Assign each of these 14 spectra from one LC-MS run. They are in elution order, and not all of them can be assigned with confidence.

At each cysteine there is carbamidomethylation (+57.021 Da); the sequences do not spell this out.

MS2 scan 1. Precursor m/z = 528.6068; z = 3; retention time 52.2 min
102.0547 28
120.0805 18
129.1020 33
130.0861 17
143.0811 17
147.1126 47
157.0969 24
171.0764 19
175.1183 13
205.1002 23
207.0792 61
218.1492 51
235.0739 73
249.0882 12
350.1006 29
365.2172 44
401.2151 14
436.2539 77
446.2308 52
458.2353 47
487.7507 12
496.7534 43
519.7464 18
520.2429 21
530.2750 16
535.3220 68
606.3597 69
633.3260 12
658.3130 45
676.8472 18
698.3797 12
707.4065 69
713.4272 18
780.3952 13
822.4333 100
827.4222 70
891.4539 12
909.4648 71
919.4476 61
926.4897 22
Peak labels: 175.1183 y1 | 401.2151 y3 | 458.2353 y4 | 658.3130 y6 | 698.3797 b6 | 827.4222 b7 | 926.4897 b8 | 909.4648 b8-NH3 | 102.0547 Imm-E
First choice: IERELGEVEAGPER
ID confidence: 0.90
Elemental formula: C66H110N20O25
Precursor neutral mass: 1582.799 Da
Order not fixed by the main ion series: I1-G6, E9-A10, P12-E13
Further peaks fit a co-eluting peptide: M(ox)SDTAVAFAK (2+, m/z 528.75): 147.1126 y1 | 218.1492 y2 | 235.0739 b2 | 350.1006 b3 | 365.2172 y3 | 436.2539 y4 | 535.3220 y5 | 606.3597 y6 | 707.4065 y7 | 822.4333 y8

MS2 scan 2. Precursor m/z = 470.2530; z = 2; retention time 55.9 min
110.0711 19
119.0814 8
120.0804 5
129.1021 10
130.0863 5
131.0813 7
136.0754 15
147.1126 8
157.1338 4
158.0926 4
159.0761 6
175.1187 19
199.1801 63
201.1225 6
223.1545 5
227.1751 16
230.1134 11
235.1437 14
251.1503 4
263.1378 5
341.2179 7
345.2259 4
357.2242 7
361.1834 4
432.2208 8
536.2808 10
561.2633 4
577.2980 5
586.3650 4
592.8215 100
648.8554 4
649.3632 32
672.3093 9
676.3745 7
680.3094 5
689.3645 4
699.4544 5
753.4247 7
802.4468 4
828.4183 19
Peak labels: 147.1126 y1 | 689.3645 y5 | 802.4468 y6 | 251.1503 b2 | 680.3094 b5 | 129.1021 y1-H2O | 130.0863 y1-NH3 | 223.1545 a2 | 110.0711 Imm-H
First choice: HLDQWLK
ID confidence: 0.80
Close rivals: HIKEQER (confidence 0.15)
Precursor neutral mass: 938.491 Da

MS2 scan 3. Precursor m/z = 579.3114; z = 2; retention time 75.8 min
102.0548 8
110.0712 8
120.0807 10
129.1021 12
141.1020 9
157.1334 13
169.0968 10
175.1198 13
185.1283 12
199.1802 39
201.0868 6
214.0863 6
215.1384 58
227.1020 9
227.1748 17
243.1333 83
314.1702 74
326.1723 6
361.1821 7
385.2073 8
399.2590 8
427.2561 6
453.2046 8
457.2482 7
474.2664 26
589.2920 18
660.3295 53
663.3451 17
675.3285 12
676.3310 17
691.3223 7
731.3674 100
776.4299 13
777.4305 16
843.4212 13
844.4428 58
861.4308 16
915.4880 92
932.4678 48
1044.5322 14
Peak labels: 175.1198 y1 | 361.1821 y3 | 474.2664 y4 | 589.2920 y5 | 660.3295 y6 | 731.3674 y7 | 844.4428 y8 | 915.4880 y9 | 1044.5322 y10 | 243.1333 b2 | 314.1702 b3 | 427.2561 b4 | 215.1384 a2 | 399.2590 a4 | 157.1334 internal-AL-CO | 185.1283 internal-AL | 201.0868 internal-EA | 385.2073 internal-EALA | 102.0548 Imm-E
First choice: LEALAADLGER
ID confidence: 0.99
Elemental formula: C49H84N14O18
Precursor neutral mass: 1156.608 Da
Order not fixed by the main ion series: G9-E10
Further peaks fit a co-eluting peptide: HSVEPILLPAPTSQKD (3+, m/z 577.98): 663.3451 b6 | 675.3285 y6 | 776.4299 b7 | 843.4212 y8

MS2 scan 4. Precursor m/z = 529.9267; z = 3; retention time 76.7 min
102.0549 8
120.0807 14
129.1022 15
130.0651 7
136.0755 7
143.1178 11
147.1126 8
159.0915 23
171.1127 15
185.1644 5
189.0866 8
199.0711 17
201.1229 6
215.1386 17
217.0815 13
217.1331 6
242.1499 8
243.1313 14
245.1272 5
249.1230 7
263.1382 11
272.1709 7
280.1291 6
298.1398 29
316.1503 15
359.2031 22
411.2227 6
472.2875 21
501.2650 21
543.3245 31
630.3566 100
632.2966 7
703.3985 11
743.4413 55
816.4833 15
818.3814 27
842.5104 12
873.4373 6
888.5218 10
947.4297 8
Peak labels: 272.1709 y2 | 249.1230 a2 | 102.0549 Imm-E | 120.0807 Imm-F | 136.0755 Imm-Y | 159.0915 Imm-W
First choice: FEPWGHTAGGYIPR
ID confidence: 0.60
Precursor neutral mass: 1586.758 Da
Further peaks fit a co-eluting peptide: ESVLSAISPR (2+, m/z 529.79): 217.0815 b2 | 316.1503 b3 | 359.2031 y3 | 472.2875 y4 | 543.3245 y5 | 630.3566 y6 | 743.4413 y7 | 842.5104 y8

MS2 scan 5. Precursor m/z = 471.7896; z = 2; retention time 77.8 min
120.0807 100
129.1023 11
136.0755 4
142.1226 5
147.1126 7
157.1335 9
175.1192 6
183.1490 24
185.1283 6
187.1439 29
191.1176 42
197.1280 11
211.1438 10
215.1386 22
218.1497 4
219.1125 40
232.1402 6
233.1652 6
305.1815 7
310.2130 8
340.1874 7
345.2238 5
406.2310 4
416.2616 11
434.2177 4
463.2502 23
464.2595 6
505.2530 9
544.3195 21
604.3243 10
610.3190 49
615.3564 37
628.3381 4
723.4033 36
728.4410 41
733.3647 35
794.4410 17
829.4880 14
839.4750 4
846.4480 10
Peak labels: 175.1192 y1 | 232.1402 y2 | 345.2238 y3 | 416.2616 y4 | 544.3195 y5 | 615.3564 y6 | 728.4410 y7 | 829.4880 y8 | 215.1386 b2 | 197.1280 b2-H2O | 310.2130 b3-H2O | 187.1439 a2
First choice: LTLAQALGR
ID confidence: 0.99
Elemental formula: C41H75N13O12
Precursor neutral mass: 941.565 Da
Order not fixed by the main ion series: none
Further peaks fit a co-eluting peptide: FAIFGTSAK (2+, m/z 471.26): 147.1126 y1 | 218.1497 y2 | 219.1125 b2 | 305.1815 y3 | 406.2310 y4 | 463.2502 y5 | 610.3190 y6 | 723.4033 y7 | 794.4410 y8

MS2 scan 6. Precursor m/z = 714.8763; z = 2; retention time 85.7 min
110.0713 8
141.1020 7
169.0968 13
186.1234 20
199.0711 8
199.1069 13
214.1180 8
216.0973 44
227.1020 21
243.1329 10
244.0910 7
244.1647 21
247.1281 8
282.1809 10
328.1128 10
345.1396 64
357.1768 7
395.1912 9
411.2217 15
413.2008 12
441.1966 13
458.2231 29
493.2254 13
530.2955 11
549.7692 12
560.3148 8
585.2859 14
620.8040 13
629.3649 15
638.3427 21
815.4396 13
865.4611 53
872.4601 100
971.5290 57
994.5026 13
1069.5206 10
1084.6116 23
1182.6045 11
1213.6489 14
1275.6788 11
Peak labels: 244.1647 y2 | 530.2955 y5 | 629.3649 y6 | 815.4396 y7 | 872.4601 y8 | 971.5290 y9 | 1084.6116 y10 | 1213.6489 y11 | 216.0973 b2 | 345.1396 b3 | 458.2231 b4 | 199.0711 b2-NH3 | 328.1128 b3-NH3 | 441.1966 b4-NH3 | 199.1069 internal-TP | 243.1329 internal-EL | 244.0910 internal-NE | 357.1768 internal-NEL
First choice: TNELVGWVQGTPK
ID confidence: 0.99
Elemental formula: C64H101N17O20
Precursor neutral mass: 1427.738 Da
Order not fixed by the main ion series: T1-N2, Q9-T11, P12-K13
Further peaks fit a co-eluting peptide: NVGHEPHVDLAALPEPALEPAHAGSGIR (4+, m/z 714.37): 214.1180 b2 | 560.3148 y6 | 865.4611 y9 | 994.5026 y10 | 1275.6788 y13

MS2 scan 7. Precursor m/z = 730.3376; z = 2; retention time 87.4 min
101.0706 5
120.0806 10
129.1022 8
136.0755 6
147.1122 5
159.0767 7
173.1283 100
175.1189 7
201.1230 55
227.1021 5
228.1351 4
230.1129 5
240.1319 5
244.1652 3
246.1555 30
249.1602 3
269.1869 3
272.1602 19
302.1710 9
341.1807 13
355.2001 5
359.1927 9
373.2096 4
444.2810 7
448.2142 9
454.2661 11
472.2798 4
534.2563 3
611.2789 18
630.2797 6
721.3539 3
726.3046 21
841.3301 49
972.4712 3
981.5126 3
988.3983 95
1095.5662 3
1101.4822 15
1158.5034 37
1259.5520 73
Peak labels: 175.1189 y1 | 246.1555 y2 | 448.2142 y4 | 611.2789 y5 | 726.3046 y6 | 841.3301 y7 | 988.3983 y8 | 1101.4822 y9 | 1158.5034 y10 | 1259.5520 y11 | 630.2797 y11++ | 201.1230 b2 | 302.1710 b3 | 359.1927 b4 | 472.2798 b5 | 341.1807 b4-H2O | 454.2661 b5-H2O | 173.1283 a2 | 444.2810 a5 | 159.0767 internal-TG | 272.1602 internal-TGL | 120.0806 Imm-F | 136.0755 Imm-Y
First choice: TVTGLFDDYSDAR
ID confidence: 0.99
Elemental formula: C63H94N16O24
Precursor neutral mass: 1458.661 Da
Order not fixed by the main ion series: T1-V2, S10-D11

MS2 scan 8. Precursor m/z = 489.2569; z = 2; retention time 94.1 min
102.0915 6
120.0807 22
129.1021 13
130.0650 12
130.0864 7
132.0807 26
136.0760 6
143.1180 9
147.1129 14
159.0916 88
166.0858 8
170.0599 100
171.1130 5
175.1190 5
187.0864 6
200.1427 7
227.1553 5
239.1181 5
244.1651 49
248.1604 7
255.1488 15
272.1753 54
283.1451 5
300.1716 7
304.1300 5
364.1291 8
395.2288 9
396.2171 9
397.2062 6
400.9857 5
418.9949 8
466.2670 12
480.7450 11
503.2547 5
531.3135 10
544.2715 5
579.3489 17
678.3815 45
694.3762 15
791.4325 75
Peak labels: 147.1129 y1 | 248.1604 y2 | 395.2288 y3 | 466.2670 y4 | 579.3489 y5 | 694.3762 y6 | 791.4325 y7 | 396.2171 y7++ | 129.1021 y1-H2O | 130.0864 y1-NH3 | 480.7450 p-NH3++ | 397.2062 internal-PDIA | 120.0807 Imm-F | 159.0916 Imm-W
First choice: WPDIAFTK
ID confidence: 0.99
Elemental formula: C48H68N10O12
Precursor neutral mass: 976.499 Da
Order not fixed by the main ion series: none

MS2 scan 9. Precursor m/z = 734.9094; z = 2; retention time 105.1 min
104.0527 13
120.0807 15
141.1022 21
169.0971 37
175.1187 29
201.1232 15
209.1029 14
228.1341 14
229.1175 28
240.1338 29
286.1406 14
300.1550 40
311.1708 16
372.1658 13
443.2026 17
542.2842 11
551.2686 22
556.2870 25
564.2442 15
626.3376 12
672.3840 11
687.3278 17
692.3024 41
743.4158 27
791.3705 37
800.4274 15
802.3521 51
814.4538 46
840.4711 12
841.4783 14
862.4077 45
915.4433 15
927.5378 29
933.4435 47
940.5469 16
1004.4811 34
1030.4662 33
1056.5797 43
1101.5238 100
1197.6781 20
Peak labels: 175.1187 y1 | 672.3840 y5 | 743.4158 y6 | 814.4538 y7 | 927.5378 y8 | 1056.5797 y9 | 229.1175 b2 | 300.1550 b3 | 542.2842 b5 | 201.1232 a2
First choice: LDAIEIAAQQLQR
ID confidence: 0.99
Elemental formula: C63H109N19O21
Precursor neutral mass: 1467.804 Da
Order not fixed by the main ion series: L1-D2, Q9-Q12
Further peaks fit a co-eluting peptide: AHYALMDIDAPAAAVQEMER (3+, m/z 734.68): 209.1029 b2 | 372.1658 b3 | 443.2026 b4 | 556.2870 b5 | 564.2442 y4 | 687.3278 b6 | 692.3024 y5 | 791.3705 y6 | 802.3521 b7 | 862.4077 y7 | 915.4433 b8 | 933.4435 y8 | 1004.4811 y9 | 1030.4662 b9

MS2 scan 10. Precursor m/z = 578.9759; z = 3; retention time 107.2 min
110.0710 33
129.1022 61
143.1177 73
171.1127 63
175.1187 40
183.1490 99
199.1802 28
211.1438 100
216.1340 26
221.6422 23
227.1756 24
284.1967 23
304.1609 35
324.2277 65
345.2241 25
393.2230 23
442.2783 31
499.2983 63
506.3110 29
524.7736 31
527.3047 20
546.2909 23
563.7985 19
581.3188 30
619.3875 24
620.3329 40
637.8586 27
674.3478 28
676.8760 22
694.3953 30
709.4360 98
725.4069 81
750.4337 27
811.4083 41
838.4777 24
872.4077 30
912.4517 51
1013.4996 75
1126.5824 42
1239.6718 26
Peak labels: 175.1187 y1 | 393.2230 y3 | 506.3110 y4 | 619.3875 y5 | 750.4337 y6 | 811.4083 y13++ | 872.4077 b7
First choice: LTDREQEIMLLFAR
ID confidence: 0.90
Elemental formula: C76H127N21O23S
Precursor neutral mass: 1733.906 Da
Order not fixed by the main ion series: T2-E7, F12-A13
Further peaks fit a co-eluting peptide: GLIPLLLTTHQLEER (3+, m/z 578.33): 171.1127 b2 | 284.1967 b3 | 304.1609 y2 | 674.3478 y5 | 912.4517 y7 | 1013.4996 y8 | 1126.5824 y9 | 1239.6718 y10

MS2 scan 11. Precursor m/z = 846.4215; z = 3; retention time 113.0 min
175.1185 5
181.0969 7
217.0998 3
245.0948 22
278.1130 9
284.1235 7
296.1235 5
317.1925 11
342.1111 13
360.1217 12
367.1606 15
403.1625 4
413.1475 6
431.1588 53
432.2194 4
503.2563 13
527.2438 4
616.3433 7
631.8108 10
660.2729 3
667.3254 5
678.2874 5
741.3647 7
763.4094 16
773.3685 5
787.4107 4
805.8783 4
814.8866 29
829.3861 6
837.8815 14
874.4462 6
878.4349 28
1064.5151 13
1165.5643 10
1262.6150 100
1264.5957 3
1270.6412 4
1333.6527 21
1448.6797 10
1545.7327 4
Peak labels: 175.1185 y1 | 787.4107 y7 | 874.4462 y8 | 1270.6412 y12 | 741.3647 b7
First choice: HSGQIAFPGGSIDPADISPEMAAIR
ID confidence: 0.60
Precursor neutral mass: 2536.243 Da
Further peaks fit a co-eluting peptide: M(ox)PDAPTWDFIADAAR (2+, m/z 846.89): 245.0948 b2 | 317.1925 y3 | 360.1217 b3 | 431.1588 b4 | 432.2194 y4 | 503.2563 y5 | 616.3433 y6 | 763.4094 y7 | 878.4349 y8 | 1064.5151 y9 | 1165.5643 y10 | 1262.6150 y11 | 1333.6527 y12 | 1448.6797 y13 | 1545.7327 y14

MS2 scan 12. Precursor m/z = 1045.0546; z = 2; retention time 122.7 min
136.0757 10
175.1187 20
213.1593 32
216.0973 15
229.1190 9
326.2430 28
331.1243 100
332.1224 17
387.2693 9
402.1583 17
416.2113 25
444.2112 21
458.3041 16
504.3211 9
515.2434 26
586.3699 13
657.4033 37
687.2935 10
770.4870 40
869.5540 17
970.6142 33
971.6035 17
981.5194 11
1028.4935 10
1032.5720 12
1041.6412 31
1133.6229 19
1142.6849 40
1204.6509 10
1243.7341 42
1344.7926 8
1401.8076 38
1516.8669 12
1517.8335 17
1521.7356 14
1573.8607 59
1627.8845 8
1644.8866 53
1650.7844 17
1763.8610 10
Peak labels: 175.1187 y1 | 387.2693 y3 | 458.3041 y4 | 586.3699 y5 | 657.4033 y6 | 770.4870 y7 | 869.5540 y8 | 970.6142 y9 | 1041.6412 y10 | 1142.6849 y11 | 1243.7341 y12 | 1344.7926 y13 | 1401.8076 y14 | 1573.8607 y16 | 1644.8866 y17 | 216.0973 b2 | 331.1243 b3 | 444.2112 b4 | 515.2434 b5 | 687.2935 b7 | 416.2113 a4 | 213.1593 internal-VL | 229.1190 internal-DI
First choice: TNDIAGDGTTTATVLAQAIVR at M+1
ID confidence: 0.90
Elemental formula: C87H150N26O33
Precursor neutral mass: 2088.095 Da (M+1 peak)
Order not fixed by the main ion series: T1-N2, G6-D7, I19-V20

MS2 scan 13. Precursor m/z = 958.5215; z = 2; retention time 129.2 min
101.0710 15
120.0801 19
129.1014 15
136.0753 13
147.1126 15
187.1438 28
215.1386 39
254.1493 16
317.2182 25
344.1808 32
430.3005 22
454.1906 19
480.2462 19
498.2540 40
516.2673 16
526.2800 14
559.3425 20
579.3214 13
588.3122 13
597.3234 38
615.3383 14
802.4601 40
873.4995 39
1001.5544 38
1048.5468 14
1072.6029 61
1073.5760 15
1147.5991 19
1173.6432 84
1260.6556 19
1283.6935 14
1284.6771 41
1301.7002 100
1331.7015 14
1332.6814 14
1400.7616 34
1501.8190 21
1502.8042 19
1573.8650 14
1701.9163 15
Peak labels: 147.1126 y1 | 317.2182 y3 | 430.3005 y4 | 559.3425 y5 | 802.4601 y8 | 873.4995 y9 | 1001.5544 y10 | 1072.6029 y11 | 1173.6432 y12 | 1301.7002 y13 | 1400.7616 y14 | 1501.8190 y15 | 1701.9163 y17 | 215.1386 b2 | 344.1808 b3 | 516.2673 b5 | 615.3383 b6 | 129.1014 y1-H2O | 1283.6935 y13-H2O | 1284.6771 y13-NH3 | 498.2540 b5-H2O | 597.3234 b6-H2O | 187.1438 a2 | 101.0710 Imm-Q
First choice: TLEATVQTAQAGSVEIGLK
ID confidence: 0.50
Close rivals: TLEATVQTAQAGSVELGLK (confidence 0.50)
Precursor neutral mass: 1915.028 Da

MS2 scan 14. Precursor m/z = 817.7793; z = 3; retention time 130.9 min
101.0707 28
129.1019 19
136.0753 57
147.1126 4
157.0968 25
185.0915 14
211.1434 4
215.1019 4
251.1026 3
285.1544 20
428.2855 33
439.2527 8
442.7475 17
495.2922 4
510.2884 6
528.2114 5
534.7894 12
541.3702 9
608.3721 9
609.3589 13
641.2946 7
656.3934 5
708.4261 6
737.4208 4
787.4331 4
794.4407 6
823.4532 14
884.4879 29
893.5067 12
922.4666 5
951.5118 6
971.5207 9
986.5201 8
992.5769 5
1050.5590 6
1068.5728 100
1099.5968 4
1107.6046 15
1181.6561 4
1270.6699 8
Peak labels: 147.1126 y1 | 428.2855 y4 | 541.3702 y5 | 656.3934 y6 | 787.4331 y7 | 884.4879 y8 | 442.7475 y8++ | 971.5207 y9 | 1068.5728 y10 | 534.7894 y10++ | 1181.6561 y11 | 922.4666 y17++ | 157.0968 b2 | 285.1544 b3 | 495.2922 b5 | 608.3721 b6 | 794.4407 b8 | 893.5067 b9 | 992.5769 b10 | 1107.6046 b11 | 1270.6699 b12 | 1050.5590 y10-H2O | 129.1019 a2 | 185.0915 internal-PS | 211.1434 internal-PL | 215.1019 internal-VD | 439.2527 internal-PLLD | 510.2884 internal-PLLDA | 528.2114 internal-PSPMD | 609.3589 internal-PLLDAV | 641.2946 internal-PSPMDI | 101.0707 Imm-Q | 136.0753 Imm-Y
First choice: GVQPLLDAVVDYLPSPMDIPAIK
ID confidence: 0.99
Elemental formula: C113H183N25O33S
Precursor neutral mass: 2450.316 Da
Order not fixed by the main ion series: G1-V2, P4-L5, D7-A8, P20-I22

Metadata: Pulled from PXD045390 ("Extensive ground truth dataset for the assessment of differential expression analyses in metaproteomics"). The digesting enzyme was trypsin. Spectra were recorded on Orbitrap Exploris 480 using HCD fragmentation.